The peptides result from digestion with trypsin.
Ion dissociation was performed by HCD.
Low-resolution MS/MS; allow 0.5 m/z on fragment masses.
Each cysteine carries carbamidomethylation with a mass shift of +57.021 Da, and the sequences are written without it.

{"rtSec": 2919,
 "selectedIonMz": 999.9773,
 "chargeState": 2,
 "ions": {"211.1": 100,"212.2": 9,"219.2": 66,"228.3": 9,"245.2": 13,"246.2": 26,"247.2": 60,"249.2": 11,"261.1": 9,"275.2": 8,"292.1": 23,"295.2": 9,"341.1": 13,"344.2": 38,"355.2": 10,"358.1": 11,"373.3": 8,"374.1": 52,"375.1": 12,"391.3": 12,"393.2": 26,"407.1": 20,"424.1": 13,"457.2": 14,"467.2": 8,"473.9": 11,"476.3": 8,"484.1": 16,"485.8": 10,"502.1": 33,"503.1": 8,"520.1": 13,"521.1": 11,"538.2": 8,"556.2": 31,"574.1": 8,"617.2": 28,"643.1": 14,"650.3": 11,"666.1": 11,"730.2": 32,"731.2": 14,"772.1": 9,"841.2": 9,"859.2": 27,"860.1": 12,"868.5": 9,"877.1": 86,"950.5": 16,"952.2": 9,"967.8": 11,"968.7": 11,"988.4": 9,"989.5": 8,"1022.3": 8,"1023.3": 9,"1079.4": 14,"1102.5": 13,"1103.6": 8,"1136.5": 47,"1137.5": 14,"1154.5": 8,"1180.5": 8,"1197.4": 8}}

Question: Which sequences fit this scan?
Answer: VFPIYQDGGYESSYFVK (confidence 99%)

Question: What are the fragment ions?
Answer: 219.2 -> a2, 246.2 -> y2, 247.2 -> b2, 344.2 -> b3, 393.2 -> y3, 457.2 -> b4, 538.2 -> y4-H2O, 556.2 -> y4, 643.1 -> y5, 730.2 -> y6, 772.1 -> y13++, 859.2 -> y7, 860.1 -> y7 13C, 877.1 -> y15++, 950.5 -> y16++, 1022.3 -> y8, 1079.4 -> y9, 1136.5 -> y10, 1137.5 -> y10 13C